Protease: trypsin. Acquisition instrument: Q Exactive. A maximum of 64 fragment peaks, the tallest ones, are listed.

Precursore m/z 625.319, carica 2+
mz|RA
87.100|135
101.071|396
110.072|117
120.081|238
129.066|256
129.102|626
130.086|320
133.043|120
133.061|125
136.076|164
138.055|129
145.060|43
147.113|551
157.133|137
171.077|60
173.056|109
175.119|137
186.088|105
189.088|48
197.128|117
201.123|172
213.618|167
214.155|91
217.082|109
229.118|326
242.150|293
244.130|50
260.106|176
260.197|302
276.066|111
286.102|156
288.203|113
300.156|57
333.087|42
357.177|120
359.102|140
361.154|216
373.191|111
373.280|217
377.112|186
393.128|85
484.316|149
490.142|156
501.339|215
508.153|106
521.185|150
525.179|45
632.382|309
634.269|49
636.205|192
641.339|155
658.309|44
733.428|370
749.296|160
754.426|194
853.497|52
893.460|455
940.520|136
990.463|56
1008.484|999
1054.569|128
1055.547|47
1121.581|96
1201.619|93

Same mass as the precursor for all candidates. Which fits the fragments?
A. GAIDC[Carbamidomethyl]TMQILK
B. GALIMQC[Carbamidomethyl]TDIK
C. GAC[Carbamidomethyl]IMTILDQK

Answer: A

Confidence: very strong, 99%
Fragment annotation: [(101.071, "a2"), (129.066, "b2"), (129.102, "y1-H2O"), (130.086, "y1-NH3"), (133.043, "imm(C(cam))"), (147.113, "y1"), (201.123, "internal ID-CO"), (214.155, "a3"), (229.118, "internal ID"), (242.150, "b3"), (260.106, "internal MQ"), (260.197, "y2"), (276.066, "internal DC[Carbamidomethyl]"), (300.156, "internal AID"), (357.177, "b4"), (359.102, "internal DC[Carbamidomethyl]T-H2O"), (361.154, "internal TMQ"), (373.191, "internal MQI"), (373.280, "y3"), (377.112, "internal DC[Carbamidomethyl]T"), (393.128, "internal C[Carbamidomethyl]TM"), (484.316, "y4-NH3"), (501.339, "y4"), (508.153, "internal DC[Carbamidomethyl]TM"), (521.185, "internal C[Carbamidomethyl]TMQ"), (632.382, "y5"), (733.428, "y6"), (749.296, "b7"), (893.460, "y7"), (1008.484, "y8")]